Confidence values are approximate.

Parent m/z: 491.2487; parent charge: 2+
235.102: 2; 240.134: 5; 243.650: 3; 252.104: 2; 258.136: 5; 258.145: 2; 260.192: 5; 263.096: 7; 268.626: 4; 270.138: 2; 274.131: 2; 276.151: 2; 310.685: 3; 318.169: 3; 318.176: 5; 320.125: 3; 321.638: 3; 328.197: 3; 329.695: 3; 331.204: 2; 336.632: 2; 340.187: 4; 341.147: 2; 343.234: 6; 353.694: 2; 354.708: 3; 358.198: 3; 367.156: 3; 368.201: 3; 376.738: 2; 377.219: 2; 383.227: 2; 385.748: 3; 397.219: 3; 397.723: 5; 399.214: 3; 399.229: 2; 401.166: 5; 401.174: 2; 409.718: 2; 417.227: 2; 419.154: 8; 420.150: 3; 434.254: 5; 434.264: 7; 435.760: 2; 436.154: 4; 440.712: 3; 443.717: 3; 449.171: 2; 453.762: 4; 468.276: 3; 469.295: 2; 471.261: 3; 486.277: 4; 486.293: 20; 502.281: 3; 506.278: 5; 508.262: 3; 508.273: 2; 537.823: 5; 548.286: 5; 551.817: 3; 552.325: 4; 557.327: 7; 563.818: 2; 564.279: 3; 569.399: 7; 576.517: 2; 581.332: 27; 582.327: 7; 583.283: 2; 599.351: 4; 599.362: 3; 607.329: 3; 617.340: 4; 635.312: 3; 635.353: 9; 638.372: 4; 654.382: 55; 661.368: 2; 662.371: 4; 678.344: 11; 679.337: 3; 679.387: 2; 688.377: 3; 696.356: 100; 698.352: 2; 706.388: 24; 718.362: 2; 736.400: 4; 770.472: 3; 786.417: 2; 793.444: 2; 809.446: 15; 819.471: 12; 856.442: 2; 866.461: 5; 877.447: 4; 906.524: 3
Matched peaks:
- 260.192: y2 +IK
- 434.264: y4 +SS
- 581.332: y5 +F
- 696.356: y6 +D
- 809.446: y7 +L
- 866.461: y8 +G
- 401.166: b4
- 417.227: y4-NH3
- 678.344: y6-H2O
- 679.337: y6-NH3
- 258.145: a3
Match: DGLDFSSIK (very strong)
Modifications: none | Intensity explained: 32% | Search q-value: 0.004 | Source protein: Uncharacterized protein (NEF87_003044, A0ABY6HW21) | Protein positions: 16-24 | Species: Candidatus Lokiarchaeum | Measured neutral mass: 980.483 Da | Order taken from the database: I8-K9

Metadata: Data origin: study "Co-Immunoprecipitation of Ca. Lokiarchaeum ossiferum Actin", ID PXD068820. Taxon: Candidatus Lokiarchaeum ossiferum. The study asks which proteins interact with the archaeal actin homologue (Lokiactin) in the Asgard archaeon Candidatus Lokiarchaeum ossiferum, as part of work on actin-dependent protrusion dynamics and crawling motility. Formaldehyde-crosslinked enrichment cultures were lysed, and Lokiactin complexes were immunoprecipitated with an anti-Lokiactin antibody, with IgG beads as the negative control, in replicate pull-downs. Sample details: material: formaldehyde-crosslinked cell lysate; treatment: anti-Lokiactin antibody pull-down; extract: immunoprecipitation, on-bead digest. The protease here was trypsin. Measured on timsTOF HT.